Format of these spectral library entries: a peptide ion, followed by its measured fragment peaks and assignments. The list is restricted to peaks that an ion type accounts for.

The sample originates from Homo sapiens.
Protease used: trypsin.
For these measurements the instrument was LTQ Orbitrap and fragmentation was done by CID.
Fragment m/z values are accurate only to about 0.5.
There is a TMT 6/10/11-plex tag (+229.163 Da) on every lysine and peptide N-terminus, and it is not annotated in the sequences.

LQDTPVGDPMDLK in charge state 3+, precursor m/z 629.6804
    344.14,0.094 b4++
    376.20,0.501 y1
    377.20,0.072 y1 iso1
    416.85,1.000 y5++
    442.26,0.146 b6++
    474.20,0.120 y6++
    489.33,0.269 y2
    502.71,0.171 y7++
    519.32,0.081 b8-H2O++
    576.79,0.323 b9++
    586.38,0.086 b3 or y3-H2O
    600.79,0.217 y9++
    604.37,0.219 y3
    605.20,0.057 y3 iso1
    623.66,0.107 prec-H2O+++
    687.33,0.265 b4
    735.28,0.050 y4
    756.55,0.748 b12++
    832.45,0.243 y5
    883.39,0.215 b6
    884.42,0.054 b6 iso1
    940.56,0.098 b7
    1004.49,0.087 y7
    1055.51,0.485 b8
    1056.53,0.148 b8 iso1
Estimated confidence: near certain

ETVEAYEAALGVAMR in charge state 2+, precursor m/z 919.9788
    359.21,0.258 b1
    533.24,0.204 y5
    559.33,0.332 b3
    646.44,0.322 y6
    688.18,0.943 b4
    717.42,0.254 y7
    759.44,0.800 b5
    788.33,0.719 y8
    910.87,0.422 prec-H2O++
    1051.39,0.723 b7
    1080.62,0.682 y10
    1122.44,0.496 b8
    1151.57,1.000 y11
    1152.59,0.169 y11 iso1
    1193.52,0.479 b9
    1280.58,0.585 y12
    1281.59,0.282 y12 iso1
    1306.63,0.276 b10
    1363.56,0.165 b11
    1379.68,0.390 y13
    1462.59,0.236 b12
    1480.67,0.504 y14
    1481.69,0.198 y14 iso1
Estimated confidence: near certain

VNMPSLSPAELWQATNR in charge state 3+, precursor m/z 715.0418
    289.10,0.158 y2
    390.14,0.222 y3
    443.24,0.095 b2
    461.17,0.384 y4
    462.20,0.106 y4 iso1
    479.93,0.303 b7++
    563.79,0.082 b9++
    574.27,0.195 b3
    589.27,0.293 y5
    590.35,0.084 y5 iso1
    593.15,0.312 y10++
    637.31,0.087 y11++
    685.23,0.834 b11++
    775.29,0.448 y6
    776.34,0.207 y6 iso1
    778.18,0.651 b12++
    871.41,0.356 b6
    877.88,1.000 b14++
    928.44,0.519 b15++
    958.43,0.551 b7
    959.41,0.351 b7 iso1
    1185.51,0.148 y10
    1186.48,0.112 y10 iso1
    1368.67,0.090 b11
Estimated confidence: near certain

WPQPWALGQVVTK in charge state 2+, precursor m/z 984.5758
    376.27,0.066 y1
    388.28,0.076 a1
    416.13,0.332 b1
    477.24,0.138 y2
    576.32,0.111 y3
    613.47,0.076 a3
    641.29,0.253 b3
    664.42,0.156 y10++
    777.02,0.198 y12++
    860.50,0.225 y6
    896.33,0.062 a5
    973.51,0.142 y7
    995.53,0.068 b6
    1044.57,0.149 y8
    1108.68,0.140 b7
    1327.83,0.508 y10
    1329.00,0.075 y10 iso1
    1491.68,0.066 b11
    1552.97,1.000 y12
Estimated confidence: near certain

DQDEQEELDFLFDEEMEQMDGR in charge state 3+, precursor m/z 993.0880
    478.20,0.441 y4
    552.24,0.374 b7++
    606.25,0.551 y5
    608.97,0.275 b8++
    666.39,0.546 b9++
    717.28,0.361 b4
    735.23,0.536 y6
    796.52,1.000 b11++
    866.23,0.392 y7
    870.20,0.376 b12++
    1056.87,0.418 b15++
    1103.40,0.440 b7
    1216.54,0.567 b8
    1217.58,0.284 b8 iso1
    1239.36,0.429 y10
    1240.48,0.352 y10 iso1
    1331.52,0.544 b9
    1332.50,0.348 b9 iso1
    1386.53,0.400 y11
    1478.60,0.746 b10
    1479.56,0.381 b10 iso1
    1591.65,0.535 b11
    1592.64,0.489 b11 iso1
Estimated confidence: near certain